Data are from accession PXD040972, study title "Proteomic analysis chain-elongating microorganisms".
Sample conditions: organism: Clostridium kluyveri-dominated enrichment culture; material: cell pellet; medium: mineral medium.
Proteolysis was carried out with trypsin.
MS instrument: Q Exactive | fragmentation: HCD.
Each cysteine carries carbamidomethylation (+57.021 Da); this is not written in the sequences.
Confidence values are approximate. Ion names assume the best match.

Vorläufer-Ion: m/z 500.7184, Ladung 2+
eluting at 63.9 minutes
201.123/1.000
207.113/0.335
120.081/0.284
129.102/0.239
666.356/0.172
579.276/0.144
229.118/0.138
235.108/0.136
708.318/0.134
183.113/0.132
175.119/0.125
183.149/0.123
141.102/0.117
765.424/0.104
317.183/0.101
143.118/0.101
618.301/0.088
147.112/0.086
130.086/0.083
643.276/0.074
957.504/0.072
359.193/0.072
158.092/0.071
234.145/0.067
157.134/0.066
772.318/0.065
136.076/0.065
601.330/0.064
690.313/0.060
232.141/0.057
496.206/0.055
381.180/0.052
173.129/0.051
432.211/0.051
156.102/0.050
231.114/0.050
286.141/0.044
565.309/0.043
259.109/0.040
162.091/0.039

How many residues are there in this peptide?
8 residues.

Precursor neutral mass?
Taking the proton mass 1.00728 off the m/z and then multiplying by 2 gives 999.422 Da.

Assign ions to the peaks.
147.112,y1
234.145,y2
381.180,y3
496.206,y4
643.276,y5
772.318,y6
229.118,b2
129.102,y1-18
130.086,y1-17
317.183,y3-64
432.211,y4-64
579.276,y5-64
708.318,y6-64
201.123,a2
120.081,imm(F)

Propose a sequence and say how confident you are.
DLEFDM(ox)SK (confidence 0.99)

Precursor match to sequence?
The theoretical value, m/z 500.7182, yields a relative error of +0.3 ppm.

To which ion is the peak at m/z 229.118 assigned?
Ion b2 is the peak at m/z 229.118: the first 2 residues (DL), charge 1+.

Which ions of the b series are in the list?
b2.